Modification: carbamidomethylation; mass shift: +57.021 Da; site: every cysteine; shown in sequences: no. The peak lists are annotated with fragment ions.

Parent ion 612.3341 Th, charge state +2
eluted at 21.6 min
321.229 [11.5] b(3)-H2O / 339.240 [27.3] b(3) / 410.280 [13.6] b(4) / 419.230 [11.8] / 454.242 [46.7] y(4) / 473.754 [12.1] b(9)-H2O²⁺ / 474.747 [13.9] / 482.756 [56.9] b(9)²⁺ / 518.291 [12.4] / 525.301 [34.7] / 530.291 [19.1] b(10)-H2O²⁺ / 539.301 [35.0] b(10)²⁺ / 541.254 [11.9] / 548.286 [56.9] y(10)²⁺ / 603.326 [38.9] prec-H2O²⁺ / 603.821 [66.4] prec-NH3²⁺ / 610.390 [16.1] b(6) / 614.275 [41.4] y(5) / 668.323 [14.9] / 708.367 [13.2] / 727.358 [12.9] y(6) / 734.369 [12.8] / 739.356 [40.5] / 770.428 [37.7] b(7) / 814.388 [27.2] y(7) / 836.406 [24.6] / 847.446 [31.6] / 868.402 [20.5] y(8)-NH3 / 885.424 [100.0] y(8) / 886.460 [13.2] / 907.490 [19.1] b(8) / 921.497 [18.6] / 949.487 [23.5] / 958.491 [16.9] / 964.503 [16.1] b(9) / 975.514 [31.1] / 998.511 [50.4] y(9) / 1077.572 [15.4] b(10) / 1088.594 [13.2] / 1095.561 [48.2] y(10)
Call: KPIASICHGLQ 0.99
Modified residues: only the fixed ones
Molecular formula: C53H90N16O15S
Mass error: +3.6 ppm
Matched intensity: 70%
Bonds covered: 10 of 10
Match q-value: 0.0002
Neutral mass: 1222.654 Da

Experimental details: The sample was sourced from Adineta vaga. Recorded for this sample: material: whole animal soluble protein extract. Peptides were produced with trypsin as the protease. What were the spectra measured on? timsTOF Pro.